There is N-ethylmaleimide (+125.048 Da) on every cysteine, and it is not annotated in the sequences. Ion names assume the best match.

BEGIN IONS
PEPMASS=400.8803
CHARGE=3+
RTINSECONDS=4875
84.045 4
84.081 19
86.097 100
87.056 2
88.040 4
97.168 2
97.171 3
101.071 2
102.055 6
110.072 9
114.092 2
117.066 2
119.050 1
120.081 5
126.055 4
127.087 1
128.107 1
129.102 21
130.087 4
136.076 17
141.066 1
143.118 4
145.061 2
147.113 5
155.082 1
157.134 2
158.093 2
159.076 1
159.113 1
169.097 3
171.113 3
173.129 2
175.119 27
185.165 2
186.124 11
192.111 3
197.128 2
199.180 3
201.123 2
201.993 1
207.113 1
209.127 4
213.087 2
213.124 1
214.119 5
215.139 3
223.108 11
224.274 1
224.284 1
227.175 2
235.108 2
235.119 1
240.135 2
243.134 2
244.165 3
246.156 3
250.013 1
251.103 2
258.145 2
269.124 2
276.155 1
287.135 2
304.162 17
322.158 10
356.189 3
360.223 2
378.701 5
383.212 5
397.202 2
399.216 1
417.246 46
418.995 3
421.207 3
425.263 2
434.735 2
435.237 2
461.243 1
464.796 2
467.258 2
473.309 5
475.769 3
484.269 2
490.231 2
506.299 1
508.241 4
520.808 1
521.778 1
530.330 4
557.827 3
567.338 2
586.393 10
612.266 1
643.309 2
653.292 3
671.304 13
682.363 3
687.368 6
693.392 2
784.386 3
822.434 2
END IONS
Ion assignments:
* 175.119 = y1 +R
* 304.162 = y2 +E
* 417.246 = y3 +I
* 209.127 = y3 2+
* 530.330 = y4 +I
* 693.392 = y5 +Y
* 822.434 = y6 +E
* 475.769 = y7 2+ +K
* 251.103 = b2 +SY
* 508.241 = b4 +KE
* 671.304 = b5 +Y
* 784.386 = b6 +I
* 158.093 = y1-NH3
* 287.135 = y2-NH3
* 467.258 = y7-NH3 2+
* 490.231 = b4-H2O
* 653.292 = b5-H2O
* 223.108 = a2
* 643.309 = a5
* 199.180 = int II-CO
* 215.139 = int IE-CO
* 227.175 = int II
* 240.135 = int KE-H2O
* 243.134 = int IE
* 258.145 = int KE
* 421.207 = int YKE
* 84.045 = imm(E-H2O)
* 84.081 = imm(K-NH3)
* 86.097 = imm(L/I)
* 102.055 = imm(E)
* 136.076 = imm(Y)
ID: SYKEYIIER (high, 99%)
Mods: none
Formula: C55H85N13O17
Calculated mass: 1199.6186 Da
Bonds covered: 7 of 8
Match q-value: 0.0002
Measured neutral mass: 1199.619 Da
Order not shown by the fragments: S1-Y2

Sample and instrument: The sample under study is from Drosophila melanogaster. Recorded for this sample: strain: S2R+; material: cells; genotype: control knockdown (lacZ dsRNA). Digest: trypsin. Run on Q Exactive Plus, fragmented with HCD.